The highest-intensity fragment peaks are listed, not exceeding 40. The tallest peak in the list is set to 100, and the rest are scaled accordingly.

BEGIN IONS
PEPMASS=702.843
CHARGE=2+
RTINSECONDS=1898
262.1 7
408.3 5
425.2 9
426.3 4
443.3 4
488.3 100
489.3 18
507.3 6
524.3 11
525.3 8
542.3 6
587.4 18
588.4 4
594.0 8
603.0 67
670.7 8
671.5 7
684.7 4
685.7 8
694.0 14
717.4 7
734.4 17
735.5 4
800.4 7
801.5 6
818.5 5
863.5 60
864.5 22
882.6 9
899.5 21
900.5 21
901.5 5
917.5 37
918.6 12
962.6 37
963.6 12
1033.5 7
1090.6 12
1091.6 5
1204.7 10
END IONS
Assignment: TVNGAVEM(ox)VPESR
Est. probability: 0.99
Modified residues: oxidation on M8 | Formula: C57H97N17O22S | Calculated mass: 1403.6715 Da | Matched intensity: 87% | Backbone bonds with an ion: 9 of 12
Marked peaks: y2+ (262.1), b5-H2O+ (425.2), b5+ (443.3), y4+ (488.3), y4+ 13C (489.3), b6-H2O+ (524.3), b6+ (542.3), y5+ (587.4), y5+ 13C (588.4), y11-H2O++ (594.0), y11++ (603.0), b7+ (671.5), precursor-H2O++ (694.0), y6-NH3+ (717.4), y6+ (734.4), y6+ 13C (735.5), b8-H2O+ (800.4), b8+ (818.5), y7+ (863.5), y7+ 13C (864.5), b9-H2O+ (899.5), b9+ (917.5), b9+ 13C (918.6), y8+ (962.6), y8+ 13C (963.6), y9+ (1033.5), y10+ (1090.6), y10+ 13C (1091.6), y11+ (1204.7)

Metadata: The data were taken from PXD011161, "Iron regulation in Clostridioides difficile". Species: Clostridioides difficile 050-P50-2011. Protease: trypsin. Fragment spectra were generated by CID and measured on LTQ Orbitrap Elite. Fragment masses are of low resolution, good to about 0.5 m/z.